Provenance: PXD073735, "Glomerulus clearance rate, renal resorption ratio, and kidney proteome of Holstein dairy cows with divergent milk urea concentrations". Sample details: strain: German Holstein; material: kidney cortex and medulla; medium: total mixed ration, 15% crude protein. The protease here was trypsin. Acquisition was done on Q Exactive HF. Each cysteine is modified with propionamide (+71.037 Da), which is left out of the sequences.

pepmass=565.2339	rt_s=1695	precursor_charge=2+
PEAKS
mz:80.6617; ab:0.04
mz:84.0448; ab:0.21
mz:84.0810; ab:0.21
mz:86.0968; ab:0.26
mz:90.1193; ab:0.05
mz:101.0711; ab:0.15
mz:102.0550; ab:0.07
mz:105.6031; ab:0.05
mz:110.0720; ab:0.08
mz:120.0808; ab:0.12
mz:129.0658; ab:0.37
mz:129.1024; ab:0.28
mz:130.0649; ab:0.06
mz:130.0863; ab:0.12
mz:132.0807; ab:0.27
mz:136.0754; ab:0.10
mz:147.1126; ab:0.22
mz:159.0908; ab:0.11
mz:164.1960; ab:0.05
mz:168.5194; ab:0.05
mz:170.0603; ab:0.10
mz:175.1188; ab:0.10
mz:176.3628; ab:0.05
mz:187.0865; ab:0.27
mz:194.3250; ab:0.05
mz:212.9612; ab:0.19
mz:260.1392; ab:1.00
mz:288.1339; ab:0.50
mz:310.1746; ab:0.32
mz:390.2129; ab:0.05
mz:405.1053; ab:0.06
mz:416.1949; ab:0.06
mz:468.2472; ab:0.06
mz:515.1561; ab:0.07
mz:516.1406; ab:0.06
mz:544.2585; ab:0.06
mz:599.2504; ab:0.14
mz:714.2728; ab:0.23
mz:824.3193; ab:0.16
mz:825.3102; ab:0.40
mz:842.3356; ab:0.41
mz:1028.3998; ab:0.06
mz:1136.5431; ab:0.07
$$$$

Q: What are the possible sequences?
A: TWQDCDYK [confident]

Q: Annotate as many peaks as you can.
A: 84.0448 -> imm Q-NH3 | 84.0810 -> imm K-NH3 | 101.0711 -> imm Q | 129.1024 -> y1-H2O | 130.0863 -> y1-NH3 | 136.0754 -> imm Y | 147.1126 -> y1 | 159.0908 -> imm W | 260.1392 -> a2 | 288.1339 -> b2 | 310.1746 -> y2 | 405.1053 -> internal DCD | 416.1949 -> b3 | 599.2504 -> y4 | 714.2728 -> y5 | 824.3193 -> y6-H2O | 825.3102 -> y6-NH3 | 842.3356 -> y6 | 1028.3998 -> y7

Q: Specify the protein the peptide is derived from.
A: Kininogen-2 (KNG2, P01045), residues 89 to 96 (other genes whose proteins hold it: 1).